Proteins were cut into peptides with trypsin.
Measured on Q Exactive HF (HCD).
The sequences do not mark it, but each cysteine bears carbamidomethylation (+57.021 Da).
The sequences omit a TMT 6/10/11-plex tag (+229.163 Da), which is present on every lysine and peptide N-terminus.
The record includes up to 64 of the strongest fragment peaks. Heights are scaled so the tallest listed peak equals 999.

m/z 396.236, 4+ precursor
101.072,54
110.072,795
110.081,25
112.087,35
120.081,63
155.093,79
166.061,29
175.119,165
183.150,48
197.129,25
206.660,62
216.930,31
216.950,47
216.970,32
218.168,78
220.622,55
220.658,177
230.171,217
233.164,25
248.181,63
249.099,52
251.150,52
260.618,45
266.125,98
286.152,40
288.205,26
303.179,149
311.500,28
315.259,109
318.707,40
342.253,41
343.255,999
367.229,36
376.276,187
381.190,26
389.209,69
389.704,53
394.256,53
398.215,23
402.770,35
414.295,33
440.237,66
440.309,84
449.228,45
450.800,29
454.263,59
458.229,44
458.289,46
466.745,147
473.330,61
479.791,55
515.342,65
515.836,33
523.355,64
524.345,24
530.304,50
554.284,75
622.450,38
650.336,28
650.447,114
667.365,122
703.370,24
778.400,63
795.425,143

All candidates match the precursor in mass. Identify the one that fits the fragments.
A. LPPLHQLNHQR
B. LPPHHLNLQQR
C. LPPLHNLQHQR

A, peptide LPPLHQLNHQR. Totals of matched b and y ions: 15 for A, 4 for B and 12 for C.

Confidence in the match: confident, 99%
Fragment matches: b1 = 343.255, imm. H = 110.072, tag ion = 230.171, y1 = 175.119, y2 = 303.179, y7^2 = 466.745, y6 = 795.425, y5 = 667.365, b4 = 650.447, a1 = 315.259, internal-HQ = 266.125, b2 = 440.309, y4 = 554.284, y3 = 440.237, y6-NH3 = 778.400, y3^2 = 220.622, imm. Q = 101.072, b5^2 = 394.256, y6-NH3^2 = 389.704, internal-LH = 251.150, b6^2 = 458.289, y7-NH3^2 = 458.229, y2-NH3 = 286.152, a4 = 622.450, imm. R-NH3 = 112.087, y7^3 = 311.500, y5-NH3 = 650.336, y6^2 = 398.215